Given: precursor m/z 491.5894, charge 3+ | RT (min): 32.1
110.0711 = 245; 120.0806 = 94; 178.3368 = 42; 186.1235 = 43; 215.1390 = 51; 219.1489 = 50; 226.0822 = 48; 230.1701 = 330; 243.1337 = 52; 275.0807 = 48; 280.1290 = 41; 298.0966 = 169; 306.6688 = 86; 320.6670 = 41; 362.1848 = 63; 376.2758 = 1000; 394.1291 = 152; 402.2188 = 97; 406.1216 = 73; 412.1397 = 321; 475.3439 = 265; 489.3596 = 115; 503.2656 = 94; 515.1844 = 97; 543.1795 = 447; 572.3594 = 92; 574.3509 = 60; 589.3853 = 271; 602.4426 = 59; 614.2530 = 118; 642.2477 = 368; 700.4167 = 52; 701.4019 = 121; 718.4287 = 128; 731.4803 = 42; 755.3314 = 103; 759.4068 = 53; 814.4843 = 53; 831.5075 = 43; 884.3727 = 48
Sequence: HC[Carbamidomethyl]NMVLENVK[TMT6plex] (99%)
PTMs: carbamidomethylation on C2 and a TMT 6/10/11-plex tag on K10
Elemental formula: C59[13C]4H106N17[15N]O18S2
Error: -1.0 ppm
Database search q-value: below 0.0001
From protein: Small nuclear ribonucleoprotein Sm D2 (SNRPD2, P62316)
Location: 62-71
Protein's organism: Homo sapiens
Marked peaks:
110.0711	immonium H
215.1390	int(LE-CO)
230.1701	cleaved tag
243.1337	int(LE)
275.0807	int(C[Carbamidomethyl]N)
298.0966	b2
376.2758	y1
394.1291	b3-H2O
406.1216	int(C[Carbamidomethyl]NM)
412.1397	b3
475.3439	y2
515.1844	a4
543.1795	b4
572.3594	y3-NH3
589.3853	y3
614.2530	a5
642.2477	b5
700.4167	y4-H2O
701.4019	y4-NH3
718.4287	y4
755.3314	b6
814.4843	y5-NH3
831.5075	y5
884.3727	b7

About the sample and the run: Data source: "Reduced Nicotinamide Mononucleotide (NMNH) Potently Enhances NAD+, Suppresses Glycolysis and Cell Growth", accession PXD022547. Derived from Homo sapiens. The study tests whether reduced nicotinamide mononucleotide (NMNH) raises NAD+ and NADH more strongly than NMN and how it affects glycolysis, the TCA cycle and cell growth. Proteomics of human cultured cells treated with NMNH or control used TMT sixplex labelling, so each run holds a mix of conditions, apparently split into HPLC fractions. Recorded for this sample: material: cultured cells. The peptides come from proteins digested with trypsin. MS instrument: Orbitrap Fusion Lumos | fragmentation: HCD.